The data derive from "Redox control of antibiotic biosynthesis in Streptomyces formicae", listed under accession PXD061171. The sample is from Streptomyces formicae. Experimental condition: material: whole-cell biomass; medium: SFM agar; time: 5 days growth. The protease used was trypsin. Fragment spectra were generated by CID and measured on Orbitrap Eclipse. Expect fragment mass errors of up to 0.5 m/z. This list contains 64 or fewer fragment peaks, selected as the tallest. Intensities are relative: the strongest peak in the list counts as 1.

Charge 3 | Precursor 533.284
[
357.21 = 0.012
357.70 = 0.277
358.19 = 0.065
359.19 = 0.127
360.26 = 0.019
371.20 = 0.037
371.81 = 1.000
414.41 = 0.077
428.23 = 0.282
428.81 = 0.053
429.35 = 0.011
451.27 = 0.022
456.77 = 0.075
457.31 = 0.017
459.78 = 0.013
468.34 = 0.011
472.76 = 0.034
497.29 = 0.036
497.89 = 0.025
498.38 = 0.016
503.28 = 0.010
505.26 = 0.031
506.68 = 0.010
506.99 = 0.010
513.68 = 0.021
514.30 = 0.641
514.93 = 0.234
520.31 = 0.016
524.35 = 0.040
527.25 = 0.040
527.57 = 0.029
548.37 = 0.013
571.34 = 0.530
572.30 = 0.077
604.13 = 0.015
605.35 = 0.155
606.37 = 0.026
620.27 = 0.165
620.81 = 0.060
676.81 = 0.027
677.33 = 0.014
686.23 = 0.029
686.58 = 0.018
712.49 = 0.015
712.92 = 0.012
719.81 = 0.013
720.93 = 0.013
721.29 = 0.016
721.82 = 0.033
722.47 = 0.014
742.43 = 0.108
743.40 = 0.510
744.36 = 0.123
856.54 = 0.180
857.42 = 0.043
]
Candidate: (+304.21)-GWGHIGDPDIAR (0.99)
Modifications: a TMTpro tag on the N-terminus
Calculated monoisotopic mass: 1596.8333 Da
Explained intensity: 75%
From protein: Putative secreted protein (KY5_7005c, A0A291QKN4)
Location: 78-89
Marked peaks: y3 = 359.19 | y3 13C = 360.26 | b4^2 = 371.81 | b5^2 = 428.23 | b6^2 = 456.77 | y9^2 = 497.29 | b7^2 = 514.30 | y5 = 571.34 | y5 13C = 572.30 | b3 = 605.35 | b3 13C = 606.37 | b9^2 = 620.27 | b10^2 = 676.81 | b4 = 742.43 | y7 = 743.40 | y7 13C = 744.36 | y8 = 856.54 | y8 13C = 857.42